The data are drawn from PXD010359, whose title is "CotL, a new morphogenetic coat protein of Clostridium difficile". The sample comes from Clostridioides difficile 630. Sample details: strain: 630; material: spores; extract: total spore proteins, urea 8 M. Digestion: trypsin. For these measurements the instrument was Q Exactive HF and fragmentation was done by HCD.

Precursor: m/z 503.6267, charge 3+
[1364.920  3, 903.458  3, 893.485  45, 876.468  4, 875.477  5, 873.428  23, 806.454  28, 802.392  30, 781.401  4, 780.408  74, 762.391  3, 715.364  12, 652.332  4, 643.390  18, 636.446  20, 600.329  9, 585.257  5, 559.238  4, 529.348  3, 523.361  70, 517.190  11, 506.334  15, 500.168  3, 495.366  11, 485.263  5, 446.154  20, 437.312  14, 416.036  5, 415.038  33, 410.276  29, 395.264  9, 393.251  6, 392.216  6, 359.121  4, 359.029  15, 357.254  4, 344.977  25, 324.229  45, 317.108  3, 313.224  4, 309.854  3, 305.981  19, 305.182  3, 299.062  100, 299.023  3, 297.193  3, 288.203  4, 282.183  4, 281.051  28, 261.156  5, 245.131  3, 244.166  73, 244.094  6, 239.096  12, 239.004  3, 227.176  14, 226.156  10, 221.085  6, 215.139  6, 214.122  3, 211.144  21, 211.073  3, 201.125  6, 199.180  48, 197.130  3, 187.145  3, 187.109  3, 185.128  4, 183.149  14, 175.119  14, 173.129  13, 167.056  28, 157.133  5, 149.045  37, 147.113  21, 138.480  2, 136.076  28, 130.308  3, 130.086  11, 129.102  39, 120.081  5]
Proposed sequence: KAPILLASDNEIPK, almost certain
Mods: none; Formula: C68H117N17O21; Bonds covered: 10 of 13; Protein's organism: Clostridioides difficile
Interpreted peaks: 244.166 (y2); 523.361 (b5); 324.229 (internal PIL); 129.102 (y1-18); 802.392 (y7); 410.276 (b4); 873.428 (y8); 147.113 (y1); 446.154 (internal SDNE); 636.446 (b6); 506.334 (b5-17); 437.312 (internal PILL); 715.364 (y6); 495.366 (a5); 130.086 (y1-17); 226.156 (y2-18); 395.264 (internal APIL); 600.329 (y5); 393.251 (b4-17); 359.121 (internal DNE); 357.254 (y3); 282.183 (internal API); 317.108 (internal SDN); 197.130 (b4-17^2+); 297.193 (b3)